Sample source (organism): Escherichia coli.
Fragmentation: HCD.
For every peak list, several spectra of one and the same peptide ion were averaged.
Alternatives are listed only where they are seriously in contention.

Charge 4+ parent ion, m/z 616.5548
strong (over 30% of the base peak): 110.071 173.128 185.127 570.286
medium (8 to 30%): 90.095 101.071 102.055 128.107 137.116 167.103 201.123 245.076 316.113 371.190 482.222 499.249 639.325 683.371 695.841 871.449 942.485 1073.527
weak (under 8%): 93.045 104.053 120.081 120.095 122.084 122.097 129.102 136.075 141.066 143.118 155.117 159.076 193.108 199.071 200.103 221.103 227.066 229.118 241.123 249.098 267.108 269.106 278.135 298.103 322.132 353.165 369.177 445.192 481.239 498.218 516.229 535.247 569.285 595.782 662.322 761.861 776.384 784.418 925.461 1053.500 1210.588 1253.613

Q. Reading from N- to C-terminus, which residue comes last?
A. Arginine (R).

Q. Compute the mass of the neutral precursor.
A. 2462.190 Da [(m/z − 1.00728) × 4].

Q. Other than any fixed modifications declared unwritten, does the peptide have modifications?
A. Yes, the peptide is modified: a heavy SILAC label on K7 and a heavy SILAC label on R22.

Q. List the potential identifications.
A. TVEDAVK[Label:13C(6)15N(2)]EMLEHMASTLAQGER[Label:13C(6)15N(4)], 0.99

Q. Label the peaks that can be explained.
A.
Imm-Q 101.071
Imm-E 102.055
Imm-M 104.053
Imm-H 110.071
int(AS-H2O) 141.066
int(AS) 159.076
a2 173.128
y1 185.127
int(AQ) 200.103
b2 201.123
int(ED-H2O) 227.066
int(VE) 229.118
y4-H2O++ 241.123
int(ED) 245.076
int(EH-H2O) 249.098
int(EH) 267.108
int(HM) 269.106
int(EDA-H2O) 298.103
int(EDA) 316.113
y3 371.190
b4 445.192
y4-H2O 481.239
y4-NH3 482.222
b5-H2O 498.218
y4 499.249
b5 516.229
y5 570.286
y6 683.371
b12++ 695.841
y7 784.418
y8 871.449
y9-NH3 925.461
y9 942.485
y10 1073.527
y11 1210.588
b11 1253.613

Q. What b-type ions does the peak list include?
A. b2, b4, b5, b11 and b12.

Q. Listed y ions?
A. y1, y3, y4, y5, y6, y7, y8, y9, y10 and y11.